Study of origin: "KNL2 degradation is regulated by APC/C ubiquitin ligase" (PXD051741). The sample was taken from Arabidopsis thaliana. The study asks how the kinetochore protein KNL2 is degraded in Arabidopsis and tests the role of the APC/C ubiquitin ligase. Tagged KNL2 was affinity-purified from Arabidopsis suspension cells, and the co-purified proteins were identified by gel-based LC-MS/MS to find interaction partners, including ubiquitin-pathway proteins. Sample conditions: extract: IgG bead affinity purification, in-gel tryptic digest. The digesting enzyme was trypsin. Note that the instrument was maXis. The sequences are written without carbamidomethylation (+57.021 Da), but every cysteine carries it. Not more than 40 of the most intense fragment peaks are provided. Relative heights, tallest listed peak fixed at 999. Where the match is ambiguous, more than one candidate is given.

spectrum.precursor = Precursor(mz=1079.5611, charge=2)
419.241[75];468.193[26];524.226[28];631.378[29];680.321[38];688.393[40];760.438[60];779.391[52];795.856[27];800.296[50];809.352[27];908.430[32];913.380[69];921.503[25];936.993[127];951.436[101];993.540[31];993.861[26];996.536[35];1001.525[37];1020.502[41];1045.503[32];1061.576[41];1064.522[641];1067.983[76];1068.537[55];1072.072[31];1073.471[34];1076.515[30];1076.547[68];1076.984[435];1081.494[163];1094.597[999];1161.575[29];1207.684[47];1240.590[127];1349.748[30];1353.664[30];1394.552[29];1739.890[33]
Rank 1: GVEPPAEEAALPPPPTSVPFR, good
Monoisotopic mass: 2157.1106 Da; Cleavages seen: 8 of 20
Explained peaks:
419.241[75] [y3];468.193[26] [none];524.226[28] [none];631.378[29] [none];680.321[38] [b7];688.393[40] [none];760.438[60] [none];779.391[52] [none];795.856[27] [none];800.296[50] [none];809.352[27] [b8];908.430[32] [none];913.380[69] [none];921.503[25] [none];936.993[127] [y18^2+];951.436[101] [b10];993.540[31] [none];993.861[26] [none];996.536[35] [none];1001.525[37] [y19^2+];1020.502[41] [none];1045.503[32] [none];1061.576[41] [none];1064.522[641] [b11];1067.983[76] [none];1068.537[55] [none];1072.072[31] [none];1073.471[34] [none];1076.515[30] [none];1076.547[68] [none];1076.984[435] [none];1081.494[163] [none];1094.597[999] [y10];1161.575[29] [b12];1207.684[47] [y11];1240.590[127] [none];1349.748[30] [y13];1353.664[30] [none];1394.552[29] [none];1739.890[33] [b18]